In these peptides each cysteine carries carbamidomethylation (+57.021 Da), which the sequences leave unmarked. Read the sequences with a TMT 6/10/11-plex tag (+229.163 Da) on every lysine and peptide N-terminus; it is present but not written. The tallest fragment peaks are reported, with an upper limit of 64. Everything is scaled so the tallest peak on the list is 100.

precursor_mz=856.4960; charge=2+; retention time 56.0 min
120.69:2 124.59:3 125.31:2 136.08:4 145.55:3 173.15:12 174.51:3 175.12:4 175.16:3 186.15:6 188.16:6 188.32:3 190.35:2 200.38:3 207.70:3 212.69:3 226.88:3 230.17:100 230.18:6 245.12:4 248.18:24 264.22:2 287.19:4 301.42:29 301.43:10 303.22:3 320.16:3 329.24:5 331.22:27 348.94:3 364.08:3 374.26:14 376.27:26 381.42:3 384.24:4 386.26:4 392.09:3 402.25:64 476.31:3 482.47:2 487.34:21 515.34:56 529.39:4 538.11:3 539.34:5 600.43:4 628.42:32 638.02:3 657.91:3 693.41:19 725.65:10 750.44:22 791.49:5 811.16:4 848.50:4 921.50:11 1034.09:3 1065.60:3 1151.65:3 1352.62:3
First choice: TAILYGNGPGYK
How sure: almost certain
Monoisotopic mass: 1710.9711 Da | Mass error: +3.7 ppm | Cleavages seen: 10 of 11 | Termini: one end was not made by the enzyme
Peak identities:
  230.17 tag ion
  402.25 b_2
  515.34 b_3
  628.42 b_4
  331.22 b_1
  376.27 y_1
  750.44 y_5
  487.34 a_3
  693.41 y_4
  374.26 a_2
  921.50 y_7
  791.49 b_5
  539.34 y_2
  136.08 immonium Y
  848.50 b_6
  384.24 b_2-H2O
  600.43 a_4
  303.22 a_1

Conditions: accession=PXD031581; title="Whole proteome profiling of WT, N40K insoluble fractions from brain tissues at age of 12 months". The sample was sourced from Mus musculus. Sample details: run type: fraction series; material: hippocampus; time: 12 months of age; extract: RIPA-insoluble fraction (8 M urea, 2% SDS); tmt mix: wild type and N40K transgenic; fraction: 30. Enzyme: trypsin. Fragmentation was carried out by HCD, with Q Exactive HF as the instrument.